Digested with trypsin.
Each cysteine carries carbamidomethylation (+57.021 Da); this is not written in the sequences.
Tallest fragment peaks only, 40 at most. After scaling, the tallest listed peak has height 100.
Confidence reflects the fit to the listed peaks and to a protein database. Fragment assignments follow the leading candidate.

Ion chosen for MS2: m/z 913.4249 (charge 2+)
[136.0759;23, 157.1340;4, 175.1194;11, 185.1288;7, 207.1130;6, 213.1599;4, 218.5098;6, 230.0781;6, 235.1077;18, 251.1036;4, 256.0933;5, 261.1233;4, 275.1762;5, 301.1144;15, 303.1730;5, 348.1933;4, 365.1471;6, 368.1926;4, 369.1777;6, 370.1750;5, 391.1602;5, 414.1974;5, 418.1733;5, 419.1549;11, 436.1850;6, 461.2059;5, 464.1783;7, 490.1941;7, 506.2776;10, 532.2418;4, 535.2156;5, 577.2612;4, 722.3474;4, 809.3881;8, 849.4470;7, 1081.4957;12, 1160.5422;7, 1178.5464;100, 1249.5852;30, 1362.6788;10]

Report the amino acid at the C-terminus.
Arginine, symbol R.

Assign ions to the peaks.
175.1194 is y1, 506.2776 is y4, 722.3474 is y6, 809.3881 is y7, 1081.4957 is y10, 1178.5464 is y11, 1249.5852 is y12, 1362.6788 is y13, 230.0781 is b3, 464.1783 is b5, 577.2612 is b6, 532.2418 is y10-H2O 2+, 1160.5422 is y11-H2O, 436.1850 is a5, 157.1340 is int AL-CO, 185.1288 is int AL, 207.1130 is int YA-CO, 235.1077 is int YA, 348.1933 is int YAL, 370.1750 is int PGSQ, 461.2059 is int EMSL, 136.0759 is Imm-Y

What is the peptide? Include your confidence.
GGDYALAPGSQSSEMSLR (near certain, 98%)

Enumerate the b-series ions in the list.
b3, b5 and b6.

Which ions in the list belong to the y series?
y1, y4, y6, y7, y10, y11, y12 and y13.